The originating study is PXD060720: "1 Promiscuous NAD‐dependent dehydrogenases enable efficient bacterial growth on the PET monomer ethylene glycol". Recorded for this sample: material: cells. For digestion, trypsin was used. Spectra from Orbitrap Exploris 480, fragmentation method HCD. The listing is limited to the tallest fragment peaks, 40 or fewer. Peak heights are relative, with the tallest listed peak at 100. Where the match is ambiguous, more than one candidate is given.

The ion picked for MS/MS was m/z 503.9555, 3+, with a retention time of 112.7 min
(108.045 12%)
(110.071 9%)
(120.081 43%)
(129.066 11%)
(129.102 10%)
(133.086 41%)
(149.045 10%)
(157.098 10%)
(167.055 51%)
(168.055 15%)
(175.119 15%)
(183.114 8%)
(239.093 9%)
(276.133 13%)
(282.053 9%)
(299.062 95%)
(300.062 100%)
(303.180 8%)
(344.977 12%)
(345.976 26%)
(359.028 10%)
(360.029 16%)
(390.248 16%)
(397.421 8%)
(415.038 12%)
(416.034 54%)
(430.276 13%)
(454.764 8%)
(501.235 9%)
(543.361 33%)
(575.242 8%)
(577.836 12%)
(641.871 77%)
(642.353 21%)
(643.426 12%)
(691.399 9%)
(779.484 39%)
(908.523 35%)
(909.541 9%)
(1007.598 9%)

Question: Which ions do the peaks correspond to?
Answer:
y1: 175.119
y4: 430.276
y5: 543.361
y7: 779.484
y7^2: 390.248
y8: 908.523
y8^2: 454.764
y9: 1007.598
y10^2: 577.836
y12^2: 641.871
y13^2: 691.399
b2: 129.066
GAF internal: 276.133
immonium H: 110.071
immonium F: 120.081

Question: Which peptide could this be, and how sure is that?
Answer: AGVGAFVEHVLAALR (0.99)